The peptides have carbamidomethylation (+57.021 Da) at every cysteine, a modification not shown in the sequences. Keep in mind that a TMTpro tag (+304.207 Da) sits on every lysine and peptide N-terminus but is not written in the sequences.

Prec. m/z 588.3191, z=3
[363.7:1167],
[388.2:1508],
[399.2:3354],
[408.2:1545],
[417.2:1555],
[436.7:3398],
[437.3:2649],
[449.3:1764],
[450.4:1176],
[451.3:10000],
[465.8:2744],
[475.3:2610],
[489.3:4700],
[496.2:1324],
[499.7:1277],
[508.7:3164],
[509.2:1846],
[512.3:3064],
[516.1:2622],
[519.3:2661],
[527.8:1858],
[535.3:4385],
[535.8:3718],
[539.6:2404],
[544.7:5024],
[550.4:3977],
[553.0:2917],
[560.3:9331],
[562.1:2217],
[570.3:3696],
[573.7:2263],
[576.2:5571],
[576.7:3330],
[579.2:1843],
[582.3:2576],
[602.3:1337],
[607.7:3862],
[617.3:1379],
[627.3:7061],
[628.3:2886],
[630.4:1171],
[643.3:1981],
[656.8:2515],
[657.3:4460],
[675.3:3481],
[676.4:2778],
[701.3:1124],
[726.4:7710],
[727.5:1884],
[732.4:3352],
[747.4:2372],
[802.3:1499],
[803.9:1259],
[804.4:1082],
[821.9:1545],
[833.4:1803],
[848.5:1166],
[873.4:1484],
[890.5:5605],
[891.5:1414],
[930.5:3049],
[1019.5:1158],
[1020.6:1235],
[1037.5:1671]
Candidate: ALADGTGFVDLSHR, near certain
Elemental formula: C71[13C]7H124N20[15N]2O24; Explained intensity: 47%; Bonds covered: 10 of 13; Neutral mass: 1761.935 Da; Residues the ladder does not order: A1-L2, S12-R14
What each peak is: {"y3": 399.2, "y4": 512.3, "y5": 627.3, "y6": 726.4, "y7": 873.4, "y7(2+)": 437.3, "y8": 930.5, "y8(2+)": 465.8, "y9(2+)": 516.1, "y10(2+)": 544.7, "y11(2+)": 602.3, "b2": 489.3, "b3": 560.3, "b4": 675.3, "b5": 732.4, "b6": 833.4, "b7": 890.5, "b8": 1037.5, "b8(2+)": 519.3, "b4-H2O": 657.3, "b10-H2O(2+)": 617.3, "y6(2+) or y10(3+)": 363.7, "y5 13C": 628.3, "y6 13C": 727.5, "b7 13C": 891.5}

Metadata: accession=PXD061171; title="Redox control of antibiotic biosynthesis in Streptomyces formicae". Organism(s): Streptomyces formicae. The sample was digested using trypsin. Spectra were acquired by CID fragmentation; the instrument was Orbitrap Eclipse. Fragments were measured at unit resolution, so match them within 0.5 m/z.